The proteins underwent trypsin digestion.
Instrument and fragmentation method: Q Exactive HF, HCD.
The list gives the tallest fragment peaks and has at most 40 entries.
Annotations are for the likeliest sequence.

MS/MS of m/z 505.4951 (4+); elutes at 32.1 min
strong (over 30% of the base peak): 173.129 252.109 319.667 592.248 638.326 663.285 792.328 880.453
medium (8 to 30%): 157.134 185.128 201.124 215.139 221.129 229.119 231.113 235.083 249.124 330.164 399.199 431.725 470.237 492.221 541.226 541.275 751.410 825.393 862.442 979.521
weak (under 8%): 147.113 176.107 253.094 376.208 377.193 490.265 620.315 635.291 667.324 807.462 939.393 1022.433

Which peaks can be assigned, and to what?
mz,ion
147.113,y1
399.199,y3
470.237,y4
541.275,y5
638.326,y6
319.667,y6(2+)
751.410,y7
376.208,y7(2+)
880.453,y8
979.521,y9
490.265,y9(2+)
252.109,b2
592.248,b6
663.285,b7
792.328,b8
939.393,b9
620.315,y6-H2O
862.442,y8-H2O
431.725,y8-H2O(2+)
235.083,b2-NH3
1022.433,b10-H2O
635.291,a7
173.129,internal-TV-CO
201.124,internal-TV
221.129,internal-FT-CO
229.119,internal-VE
231.113,internal-FT-H2O
249.124,internal-FT
253.094,internal-HD
330.164,internal-TVE
377.193,internal-PAAH
492.221,internal-PAAHD
541.226,internal-PEGGAE

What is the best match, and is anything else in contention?
NHPEGGAEFTVELPAAHDK 99%

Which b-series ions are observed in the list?
b2, b6, b7, b8 and b9.

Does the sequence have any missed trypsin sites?
None present.

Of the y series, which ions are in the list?
y1, y3, y4, y5, y6, y7, y8 and y9.